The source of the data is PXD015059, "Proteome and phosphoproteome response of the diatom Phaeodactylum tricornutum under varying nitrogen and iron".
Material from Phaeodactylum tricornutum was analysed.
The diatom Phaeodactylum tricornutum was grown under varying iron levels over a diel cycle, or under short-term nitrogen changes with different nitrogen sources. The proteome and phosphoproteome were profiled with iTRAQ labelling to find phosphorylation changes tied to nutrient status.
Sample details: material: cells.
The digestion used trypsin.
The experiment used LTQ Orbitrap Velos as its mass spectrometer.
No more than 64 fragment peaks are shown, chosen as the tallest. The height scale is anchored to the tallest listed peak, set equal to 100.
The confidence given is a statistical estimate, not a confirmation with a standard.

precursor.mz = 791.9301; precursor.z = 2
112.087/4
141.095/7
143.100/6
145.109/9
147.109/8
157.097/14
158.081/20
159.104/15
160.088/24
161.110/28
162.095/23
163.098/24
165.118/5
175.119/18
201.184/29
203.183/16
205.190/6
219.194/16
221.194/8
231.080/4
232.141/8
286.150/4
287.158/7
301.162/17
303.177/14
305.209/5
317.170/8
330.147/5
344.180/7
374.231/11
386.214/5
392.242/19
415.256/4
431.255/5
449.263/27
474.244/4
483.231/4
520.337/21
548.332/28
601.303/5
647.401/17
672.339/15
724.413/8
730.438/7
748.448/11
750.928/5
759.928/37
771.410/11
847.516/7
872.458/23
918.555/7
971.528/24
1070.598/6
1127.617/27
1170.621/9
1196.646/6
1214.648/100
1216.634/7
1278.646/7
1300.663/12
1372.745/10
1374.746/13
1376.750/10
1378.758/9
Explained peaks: prec-CH4SO++ 759.928, b3 548.332, y12-CH4SO 1127.617, b2 449.263, y10-CH4SO 971.528, y9-CH4SO 872.458, a3 520.337, b1 392.242, y1 175.119, b4 647.401, y7-CH4SO 672.339, y3 303.177, b5 748.448, y8-CH4SO 771.410, y2 232.141, b5-H2O 730.438, b6 847.516, b7 918.555, y11-CH4SO 1070.598, y6-CH4SO 601.303, whole tag 305.209, y4-CH4SO 386.214, b2-H2O 431.255, R-NH3 immonium 112.087, y3-NH3 286.150
Interpretation: [iTRAQ8plex]-SGVVTVATNM[Oxidation]AGR
Certainty: confident, 99%
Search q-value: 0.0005
Protein match: Protein translocase subunit SecA (secA, B7FNY2)
Residues: 501-513